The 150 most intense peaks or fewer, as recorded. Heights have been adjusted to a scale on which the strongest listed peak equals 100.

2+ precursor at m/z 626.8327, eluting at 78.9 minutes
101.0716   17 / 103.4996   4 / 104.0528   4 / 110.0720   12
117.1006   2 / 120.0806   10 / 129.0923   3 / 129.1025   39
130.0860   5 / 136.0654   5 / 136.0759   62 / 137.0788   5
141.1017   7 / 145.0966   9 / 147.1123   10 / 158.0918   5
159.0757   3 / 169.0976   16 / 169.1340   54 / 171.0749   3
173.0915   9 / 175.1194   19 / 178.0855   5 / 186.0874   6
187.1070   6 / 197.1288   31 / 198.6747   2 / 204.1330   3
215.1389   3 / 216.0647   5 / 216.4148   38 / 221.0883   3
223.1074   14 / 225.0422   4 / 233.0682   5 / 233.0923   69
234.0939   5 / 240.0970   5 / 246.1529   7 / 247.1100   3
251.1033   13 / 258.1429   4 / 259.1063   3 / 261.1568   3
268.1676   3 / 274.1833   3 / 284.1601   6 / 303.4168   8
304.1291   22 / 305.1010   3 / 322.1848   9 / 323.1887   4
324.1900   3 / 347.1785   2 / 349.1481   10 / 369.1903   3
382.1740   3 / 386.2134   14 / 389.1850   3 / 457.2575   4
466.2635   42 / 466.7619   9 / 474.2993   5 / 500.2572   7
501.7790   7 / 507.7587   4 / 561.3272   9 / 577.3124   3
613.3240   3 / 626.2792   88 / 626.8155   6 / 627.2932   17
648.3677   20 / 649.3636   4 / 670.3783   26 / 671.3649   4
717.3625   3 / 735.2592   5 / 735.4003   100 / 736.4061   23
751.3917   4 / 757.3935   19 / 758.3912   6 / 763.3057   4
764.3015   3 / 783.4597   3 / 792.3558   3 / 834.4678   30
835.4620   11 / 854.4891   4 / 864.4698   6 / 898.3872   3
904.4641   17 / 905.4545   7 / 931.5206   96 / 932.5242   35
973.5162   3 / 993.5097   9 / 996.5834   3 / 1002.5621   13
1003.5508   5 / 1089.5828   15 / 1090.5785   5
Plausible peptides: {"YSAPVSSSLSVR": "confident, 99%"}
Elemental formula: C54H89N15O19 | Monoisotopic mass: 1251.6459 Da | Share of listed intensity explained: 57% | Bonds covered: 10 of 11 | Taxon: Homo sapiens | Observed mass: 1251.651 Da | Termini: one end was not made by the enzyme
Explained peaks: 175.12 [y1] | 274.18 [y2] | 474.30 [y4] | 561.33 [y5] | 648.37 [y6] | 735.40 [y7] | 834.47 [y8] | 931.52 [y9] | 466.26 [y9++] | 1002.56 [y10] | 501.78 [y10++] | 1089.58 [y11] | 251.10 [b2] | 158.09 [y1-NH3] | 457.26 [y9-H2O++] | 233.09 [b2-H2O] | 304.13 [b3-H2O] | 500.26 [b5-H2O] | 223.11 [a2] | 141.10 [AP-CO internal] | 159.08 [SA internal] | 169.10 [AP internal] | 169.13 [PV-CO internal] | 187.11 [VS internal] | 197.13 [PV internal] | 268.17 [APV internal] | 284.16 [PVS internal] | 136.08 [imm. Y] | 137.08 [imm. Y isotope] | 234.09 [b2-H2O isotope] | 466.76 [y9++ isotope] | 736.41 [y7 isotope] | 932.52 [y9 isotope] | 1090.58 [y11 isotope]

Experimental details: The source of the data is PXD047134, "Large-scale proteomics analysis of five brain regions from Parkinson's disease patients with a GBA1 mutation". Material from Homo sapiens was analysed. The sample: material: brain tissue; clinical group: idiopathic Parkinson's disease. The sample was digested using trypsin. Instrument and fragmentation method: Q Exactive HF, HCD.